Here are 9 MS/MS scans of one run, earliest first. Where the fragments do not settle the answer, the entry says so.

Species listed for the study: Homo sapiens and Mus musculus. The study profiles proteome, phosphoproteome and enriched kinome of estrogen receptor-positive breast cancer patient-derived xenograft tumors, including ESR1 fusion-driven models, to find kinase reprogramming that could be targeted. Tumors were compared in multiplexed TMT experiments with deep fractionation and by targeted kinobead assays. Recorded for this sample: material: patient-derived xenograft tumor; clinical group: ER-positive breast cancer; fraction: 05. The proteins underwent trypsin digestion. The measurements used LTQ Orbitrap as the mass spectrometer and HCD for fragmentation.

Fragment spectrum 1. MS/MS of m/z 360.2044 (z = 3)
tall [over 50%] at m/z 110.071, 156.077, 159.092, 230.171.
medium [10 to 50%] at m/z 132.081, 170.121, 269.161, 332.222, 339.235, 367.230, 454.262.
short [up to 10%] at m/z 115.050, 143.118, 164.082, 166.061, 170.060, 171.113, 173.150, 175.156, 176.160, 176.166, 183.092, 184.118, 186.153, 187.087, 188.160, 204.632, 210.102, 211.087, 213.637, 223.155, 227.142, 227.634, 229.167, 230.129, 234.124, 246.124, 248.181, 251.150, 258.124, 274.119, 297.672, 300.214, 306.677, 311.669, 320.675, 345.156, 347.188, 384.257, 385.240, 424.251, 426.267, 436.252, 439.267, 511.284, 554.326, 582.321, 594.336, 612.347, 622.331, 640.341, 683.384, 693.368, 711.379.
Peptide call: (+229.16)-HSWAVLH
Reliability: probable, 95%
Matched intensity: 73%; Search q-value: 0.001; Order not fixed by the main ion series: none
Matched peaks: 156.077 is y1 | 269.161 is y2 | 439.267 is y4 | 367.230 is b1 | 184.118 is b1++ | 454.262 is b2 | 227.634 is b2++ | 640.341 is b3 | 320.675 is b3++ | 711.379 is b4 | 251.150 is y2-H2O | 436.252 is b2-H2O | 622.331 is b3-H2O | 311.669 is b3-H2O++ | 693.368 is b4-H2O | 347.188 is b4-H2O++ | 339.235 is a1 | 426.267 is a2 | 612.347 is a3 | 683.384 is a4 | 143.118 is internal-AV-CO | 171.113 is internal-AV | 230.129 is internal-WA-CO | 246.124 is internal-SW-CO | 258.124 is internal-WA | 274.119 is internal-SW | 345.156 is internal-SWA | 110.071 is imm(H) | 159.092 is imm(W) | 230.171 is tag ion

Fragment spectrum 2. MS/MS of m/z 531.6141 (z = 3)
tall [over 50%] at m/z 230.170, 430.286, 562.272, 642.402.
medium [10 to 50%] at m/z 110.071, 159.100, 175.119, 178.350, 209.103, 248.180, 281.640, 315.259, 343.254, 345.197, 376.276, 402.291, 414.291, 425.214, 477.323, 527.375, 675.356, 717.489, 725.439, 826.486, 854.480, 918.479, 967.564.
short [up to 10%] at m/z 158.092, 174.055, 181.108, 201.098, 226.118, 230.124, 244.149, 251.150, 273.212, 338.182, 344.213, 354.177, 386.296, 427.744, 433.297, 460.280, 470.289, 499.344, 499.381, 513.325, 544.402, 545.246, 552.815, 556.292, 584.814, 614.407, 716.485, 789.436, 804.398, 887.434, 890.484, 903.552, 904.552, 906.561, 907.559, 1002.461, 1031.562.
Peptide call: unknown

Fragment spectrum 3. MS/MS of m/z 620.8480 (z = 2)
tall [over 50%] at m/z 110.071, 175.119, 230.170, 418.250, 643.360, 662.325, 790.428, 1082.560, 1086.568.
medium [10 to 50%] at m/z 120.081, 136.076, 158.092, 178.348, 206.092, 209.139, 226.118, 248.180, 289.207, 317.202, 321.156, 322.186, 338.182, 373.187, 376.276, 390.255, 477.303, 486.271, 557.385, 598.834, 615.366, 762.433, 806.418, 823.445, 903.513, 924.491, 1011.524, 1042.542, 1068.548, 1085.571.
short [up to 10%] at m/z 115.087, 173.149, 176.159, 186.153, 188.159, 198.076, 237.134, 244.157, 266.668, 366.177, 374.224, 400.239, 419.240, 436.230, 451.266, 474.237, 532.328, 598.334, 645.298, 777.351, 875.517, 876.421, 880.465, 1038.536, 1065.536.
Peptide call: (+229.16)-STPQFLYR
Reliability: secure, 99%
Matched intensity: 53%; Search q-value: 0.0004; Order not fixed by the main ion series: P3-Q4
Matched peaks: 175.119 is y1 | 338.182 is y2 | 451.266 is y3 | 598.334 is y4 | 823.445 is y6 | 924.491 is y7 | 317.202 is b1 | 418.250 is b2 | 643.360 is b4 | 790.428 is b5 | 903.513 is b6 | 158.092 is y1-NH3 | 321.156 is y2-NH3 | 806.418 is y6-NH3 | 400.239 is b2-H2O | 289.207 is a1 | 390.255 is a2 | 615.366 is a4 | 762.433 is a5 | 875.517 is a6 | 373.187 is internal-PQF | 474.237 is internal-TPQF | 486.271 is internal-PQFL | 120.081 is imm(F) | 136.076 is imm(Y) | 230.170 is tag ion

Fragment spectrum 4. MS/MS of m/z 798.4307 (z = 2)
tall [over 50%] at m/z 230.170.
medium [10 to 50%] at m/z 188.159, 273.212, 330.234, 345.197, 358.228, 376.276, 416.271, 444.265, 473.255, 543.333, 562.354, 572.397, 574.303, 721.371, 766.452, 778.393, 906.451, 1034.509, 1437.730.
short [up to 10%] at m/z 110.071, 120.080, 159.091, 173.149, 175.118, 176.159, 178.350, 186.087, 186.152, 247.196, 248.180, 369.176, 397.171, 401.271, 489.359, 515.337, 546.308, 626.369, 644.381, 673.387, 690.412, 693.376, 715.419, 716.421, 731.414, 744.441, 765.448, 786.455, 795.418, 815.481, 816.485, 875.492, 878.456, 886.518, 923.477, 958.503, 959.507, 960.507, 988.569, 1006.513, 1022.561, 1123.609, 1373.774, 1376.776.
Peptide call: (+229.16)-QDTFGQQWK(+229.16)
Reliability: secure, 99%
Matched intensity: 51%; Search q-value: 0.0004; Order not fixed by the main ion series: none
Matched peaks: 376.276 is y1 | 562.354 is y2 | 690.412 is y3 | 875.492 is y5 | 1022.561 is y6 | 1123.609 is y7 | 358.228 is b1 | 473.255 is b2 | 574.303 is b3 | 721.371 is b4 | 778.393 is b5 | 906.451 is b6 | 1034.509 is b7 | 673.387 is y3-NH3 | 330.234 is a1 | 546.308 is a3 | 693.376 is a4 | 878.456 is a6 | 1006.513 is a7 | 120.080 is imm(F) | 159.091 is imm(W) | 230.170 is tag ion

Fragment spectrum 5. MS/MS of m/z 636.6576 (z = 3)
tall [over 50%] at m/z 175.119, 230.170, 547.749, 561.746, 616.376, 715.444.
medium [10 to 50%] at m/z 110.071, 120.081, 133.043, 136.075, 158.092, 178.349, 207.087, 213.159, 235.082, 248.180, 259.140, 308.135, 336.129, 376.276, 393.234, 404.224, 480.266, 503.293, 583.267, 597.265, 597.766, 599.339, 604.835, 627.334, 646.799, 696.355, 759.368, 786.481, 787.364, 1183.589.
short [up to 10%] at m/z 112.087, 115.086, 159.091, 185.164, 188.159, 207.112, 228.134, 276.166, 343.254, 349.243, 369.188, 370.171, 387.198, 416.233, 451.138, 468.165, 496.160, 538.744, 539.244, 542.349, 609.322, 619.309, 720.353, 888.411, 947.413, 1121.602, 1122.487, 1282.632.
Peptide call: (+229.16)-YSFC(+57.02)TD(-18.01)HAVLVQTR
Reliability: probable, 85%
Matched intensity: 68%; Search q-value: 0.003; Order not fixed by the main ion series: D6-H7
Matched peaks: 175.119 is y1 | 276.166 is y2 | 404.224 is y3 | 503.293 is y4 | 616.376 is y5 | 715.444 is y6 | 786.481 is y7 | 1121.602 is y10 | 393.234 is b1 | 480.266 is b2 | 627.334 is b3 | 787.364 is b4 | 888.411 is b5 | 1122.487 is b7 | 561.746 is b7++ | 597.265 is b8++ | 646.799 is b9++ | 158.092 is y1-NH3 | 259.140 is y2-NH3 | 387.198 is y3-NH3 | 609.322 is b3-H2O | 599.339 is a3 | 759.368 is a4 | 185.164 is internal-VL-CO | 207.087 is internal-D(-18.01)H-CO | 213.159 is internal-VL | 228.134 is internal-VQ | 235.082 is internal-D(-18.01)H | 336.129 is internal-TD(-18.01)H | 496.160 is internal-C(+57.02)TD(-18.01)H | 110.071 is imm(H) | 112.087 is imm(R-NH3) | 120.081 is imm(F) | 133.043 is imm(C(cam)) | 136.075 is imm(Y) | 230.170 is tag ion | 597.766 is b8++ M+1

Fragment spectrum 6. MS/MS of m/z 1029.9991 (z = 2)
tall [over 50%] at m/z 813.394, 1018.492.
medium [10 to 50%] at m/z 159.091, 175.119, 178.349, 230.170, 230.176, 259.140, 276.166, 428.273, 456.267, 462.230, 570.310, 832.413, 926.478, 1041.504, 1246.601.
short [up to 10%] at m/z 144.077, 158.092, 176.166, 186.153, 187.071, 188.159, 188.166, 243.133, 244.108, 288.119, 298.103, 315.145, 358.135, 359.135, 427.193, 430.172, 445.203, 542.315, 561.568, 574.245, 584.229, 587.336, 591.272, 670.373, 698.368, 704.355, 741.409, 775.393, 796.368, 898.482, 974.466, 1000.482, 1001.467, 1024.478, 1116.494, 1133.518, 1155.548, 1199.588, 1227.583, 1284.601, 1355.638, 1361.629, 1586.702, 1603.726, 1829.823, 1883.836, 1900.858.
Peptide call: (+229.16)-PENQDIDWGALEGETR
Reliability: secure, 99%
Matched intensity: 84%; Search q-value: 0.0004; Order not fixed by the main ion series: P1-E2, G13-E14
Matched peaks: 175.119 is y1 | 276.166 is y2 | 462.230 is y4 | 591.272 is y5 | 704.355 is y6 | 775.393 is y7 | 832.413 is y8 | 1018.492 is y9 | 1133.518 is y10 | 1246.601 is y11 | 1361.629 is y12 | 1603.726 is y14 | 456.267 is b2 | 570.310 is b3 | 698.368 is b4 | 813.394 is b5 | 926.478 is b6 | 1041.504 is b7 | 1227.583 is b8 | 1284.601 is b9 | 1355.638 is b10 | 158.092 is y1-NH3 | 259.140 is y2-NH3 | 445.203 is y4-NH3 | 574.245 is y5-NH3 | 1000.482 is y9-H2O | 1001.467 is y9-NH3 | 1116.494 is y10-NH3 | 1586.702 is y14-NH3 | 796.368 is b5-NH3 | 1024.478 is b7-NH3 | 428.273 is a2 | 542.315 is a3 | 670.373 is a4 | 898.482 is a6 | 1199.588 is a8 | 187.071 is internal-EG | 243.133 is internal-LE | 244.108 is internal-WG | 288.119 is internal-GET | 315.145 is internal-WGA | 358.135 is internal-NQD | 359.135 is internal-DWG | 430.172 is internal-DWGA | 159.091 is imm(W) | 230.170 is tag ion

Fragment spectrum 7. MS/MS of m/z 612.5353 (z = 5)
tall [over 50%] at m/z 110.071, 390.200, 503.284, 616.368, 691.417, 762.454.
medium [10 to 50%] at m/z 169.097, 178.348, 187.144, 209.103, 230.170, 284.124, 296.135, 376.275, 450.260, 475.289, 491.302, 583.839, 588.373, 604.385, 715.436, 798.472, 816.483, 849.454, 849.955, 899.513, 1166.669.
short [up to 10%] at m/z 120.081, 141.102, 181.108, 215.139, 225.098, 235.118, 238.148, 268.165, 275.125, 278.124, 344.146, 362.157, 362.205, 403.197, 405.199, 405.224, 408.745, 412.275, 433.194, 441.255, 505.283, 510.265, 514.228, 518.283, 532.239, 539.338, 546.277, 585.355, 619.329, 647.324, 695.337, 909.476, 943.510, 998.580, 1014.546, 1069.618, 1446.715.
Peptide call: (+229.16)-C(+57.02)LLVTLASHHPADFTPAVHASLDK(+229.16)
Reliability: secure, 99%
Matched intensity: 87%; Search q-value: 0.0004; Order not fixed by the main ion series: L6-H10, P11-T15
Matched peaks: 376.275 is y1 | 491.302 is y2 | 604.385 is y3 | 691.417 is y4 | 762.454 is y5 | 899.513 is y6 | 450.260 is y6++ | 998.580 is y7 | 1069.618 is y8 | 1166.669 is y9 | 583.839 is y9++ | 849.454 is y14++ | 390.200 is b1 | 503.284 is b2 | 616.368 is b3 | 715.436 is b4 | 816.483 is b5 | 441.255 is y6-H2O++ | 909.476 is y15-NH3++ | 798.472 is b5-H2O | 362.205 is a1 | 475.289 is a2 | 588.373 is a3 | 141.102 is internal-PA-CO | 169.097 is internal-PA | 181.108 is internal-HA-CO | 187.144 is internal-TL-CO | 209.103 is internal-HA | 215.139 is internal-TL | 225.098 is internal-SH | 235.118 is internal-HP | 268.165 is internal-PAV | 275.125 is internal-HH | 278.124 is internal-ASH-H2O | 284.124 is internal-PAD | 296.135 is internal-ASH | 344.146 is internal-SHH-H2O | 362.157 is internal-SHH | 405.224 is internal-PAVH | 433.194 is internal-ASHH | 532.239 is internal-PADFT | 110.071 is imm(H) | 120.081 is imm(F) | 230.170 is tag ion | 849.955 is y14++ M+1

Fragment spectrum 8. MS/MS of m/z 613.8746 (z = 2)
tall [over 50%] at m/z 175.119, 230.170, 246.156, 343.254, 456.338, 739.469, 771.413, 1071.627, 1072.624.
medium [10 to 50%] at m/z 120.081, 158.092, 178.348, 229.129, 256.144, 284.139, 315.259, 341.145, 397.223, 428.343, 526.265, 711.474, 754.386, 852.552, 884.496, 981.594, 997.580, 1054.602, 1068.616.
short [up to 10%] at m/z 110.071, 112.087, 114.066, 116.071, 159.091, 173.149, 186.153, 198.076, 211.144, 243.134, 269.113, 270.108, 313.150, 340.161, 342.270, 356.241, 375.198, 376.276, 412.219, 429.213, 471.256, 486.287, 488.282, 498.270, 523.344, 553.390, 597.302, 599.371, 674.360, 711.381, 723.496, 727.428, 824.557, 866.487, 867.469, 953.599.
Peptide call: (+229.16)-LLPWLEAR
Reliability: secure, 99%
Matched intensity: 71%; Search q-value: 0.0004; Order not fixed by the main ion series: none
Matched peaks: 175.119 is y1 | 246.156 is y2 | 375.198 is y3 | 488.282 is y4 | 674.360 is y5 | 771.413 is y6 | 884.496 is y7 | 343.254 is b1 | 456.338 is b2 | 553.390 is b3 | 739.469 is b4 | 852.552 is b5 | 981.594 is b6 | 158.092 is y1-NH3 | 229.129 is y2-NH3 | 471.256 is y4-NH3 | 754.386 is y6-NH3 | 866.487 is y7-H2O | 867.469 is y7-NH3 | 315.259 is a1 | 428.343 is a2 | 711.474 is a4 | 824.557 is a5 | 953.599 is a6 | 211.144 is internal-LP | 243.134 is internal-LE | 256.144 is internal-PW-CO | 284.139 is internal-PW | 397.223 is internal-LPW | 429.213 is internal-WLE | 526.265 is internal-PWLE | 597.302 is internal-PWLEA | 112.087 is imm(R-NH3) | 159.091 is imm(W) | 230.170 is tag ion

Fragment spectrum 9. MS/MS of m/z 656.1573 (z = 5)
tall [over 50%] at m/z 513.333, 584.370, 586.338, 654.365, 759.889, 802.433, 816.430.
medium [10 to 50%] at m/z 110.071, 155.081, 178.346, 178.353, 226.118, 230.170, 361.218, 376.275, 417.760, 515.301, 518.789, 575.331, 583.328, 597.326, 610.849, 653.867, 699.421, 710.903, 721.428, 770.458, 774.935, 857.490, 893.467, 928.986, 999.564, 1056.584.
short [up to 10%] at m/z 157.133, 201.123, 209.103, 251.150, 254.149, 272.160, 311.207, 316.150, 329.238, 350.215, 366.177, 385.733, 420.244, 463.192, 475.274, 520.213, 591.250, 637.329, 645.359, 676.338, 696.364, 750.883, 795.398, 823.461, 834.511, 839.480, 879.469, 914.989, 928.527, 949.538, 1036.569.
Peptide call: (+229.16)-VADALASAAGHLDD(-18.01)LPGALSALSDLHAHK(+229.16)
Reliability: uncertain, 45%
Also possible: (+229.16)-VADALASAAGHLD(-18.01)DLPGALSALSDLHAHK(+229.16) (uncertain, 45%)
Same sequence; the site is what is uncertain.
Matched peaks (best match): 376.275 is y1 | 513.333 is y2 | 584.370 is y3 | 721.428 is y4 | 361.218 is y4++ | 834.511 is y5 | 417.760 is y5++ | 949.538 is y6 | 475.274 is y6++ | 1036.569 is y7 | 518.789 is y7++ | 575.331 is y8++ | 610.849 is y9++ | 654.365 is y10++ | 710.903 is y11++ | 774.935 is y13++ | 823.461 is y14++ | 329.238 is b1 | 515.301 is b3 | 586.338 is b4 | 699.421 is b5 | 770.458 is b6 | 857.490 is b7 | 928.527 is b8 | 999.564 is b9 | 1056.584 is b10 | 597.326 is b11++ | 653.867 is b12++ | 759.889 is b14++ | 816.430 is b15++ | 893.467 is b17++ | 928.986 is b18++ | 645.359 is y10-H2O++ | 839.480 is b7-H2O | 750.883 is b14-H2O++ | 155.081 is internal-PG | 201.123 is internal-LS | 209.103 is internal-HA | 226.118 is internal-PGA | 251.150 is internal-HL | 254.149 is internal-LAS-H2O | 272.160 is internal-LAS | 316.150 is internal-LSD | 366.177 is internal-HLD | 463.192 is internal-HLDD(-18.01) | 110.071 is imm(H) | 230.170 is tag ion